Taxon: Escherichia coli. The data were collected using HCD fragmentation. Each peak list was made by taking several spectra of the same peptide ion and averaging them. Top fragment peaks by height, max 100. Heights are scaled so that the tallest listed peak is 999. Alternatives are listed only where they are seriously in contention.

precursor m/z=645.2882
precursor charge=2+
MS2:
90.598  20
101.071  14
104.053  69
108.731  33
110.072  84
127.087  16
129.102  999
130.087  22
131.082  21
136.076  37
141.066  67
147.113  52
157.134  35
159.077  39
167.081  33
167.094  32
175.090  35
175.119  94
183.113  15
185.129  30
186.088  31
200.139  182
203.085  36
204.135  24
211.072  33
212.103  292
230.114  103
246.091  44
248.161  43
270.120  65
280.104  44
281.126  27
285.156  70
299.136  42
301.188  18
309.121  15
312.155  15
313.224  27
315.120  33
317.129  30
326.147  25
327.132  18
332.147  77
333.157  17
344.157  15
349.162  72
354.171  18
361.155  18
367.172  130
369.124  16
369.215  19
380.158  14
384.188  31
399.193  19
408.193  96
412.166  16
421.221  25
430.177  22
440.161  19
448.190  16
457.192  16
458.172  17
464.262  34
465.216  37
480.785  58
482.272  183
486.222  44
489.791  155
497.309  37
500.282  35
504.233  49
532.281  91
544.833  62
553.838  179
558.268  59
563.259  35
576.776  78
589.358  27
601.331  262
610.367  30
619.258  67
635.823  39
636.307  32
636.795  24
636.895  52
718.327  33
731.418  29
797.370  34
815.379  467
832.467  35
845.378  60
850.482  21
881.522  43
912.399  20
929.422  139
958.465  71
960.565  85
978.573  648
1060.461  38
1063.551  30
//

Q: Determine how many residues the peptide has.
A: A total of 13 residues.

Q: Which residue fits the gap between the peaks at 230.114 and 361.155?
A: That is a gap of 131.041, so it matches methionine (M) (residue mass 131.040).

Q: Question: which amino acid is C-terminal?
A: Glycine, i.e. G.

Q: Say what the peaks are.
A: 104.053 = imm(M) | 110.072 = imm(H) | 131.082 = a2 | 141.066 = b2-H2O | 159.077 = b2 | 212.103 = b3-H2O | 230.114 = b3 | 270.120 = y3 | 312.155 = int PVD | 317.129 = int AMN | 333.157 = a4 | 349.162 = y4-H2O | 361.155 = b4 | 367.172 = y4 | 399.193 = y8-H2O 2+ | 408.193 = y8 2+ | 457.192 = b5-H2O | 458.172 = b5-NH3 | 465.216 = y9 2+ | 504.233 = y5 | 619.258 = y6 | 718.327 = y7 | 797.370 = y8-H2O | 815.379 = y8 | 912.399 = y9-NH3 | 929.422 = y9 | 1060.461 = y10

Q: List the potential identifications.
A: GTAMNPVDHPHGG
Posterior probability: 99%
Also possible: -

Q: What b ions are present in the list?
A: b2, b3 and b4.

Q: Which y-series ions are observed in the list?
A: y3, y4, y5, y6, y7, y8, y9 and y10.

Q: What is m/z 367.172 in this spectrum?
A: m/z 367.172 is identified as y4, representing the last 4 residues (PHGG), charge 1+.

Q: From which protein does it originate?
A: Large ribosomal subunit protein uL2 (rplB, P60422), residues 222 to 234.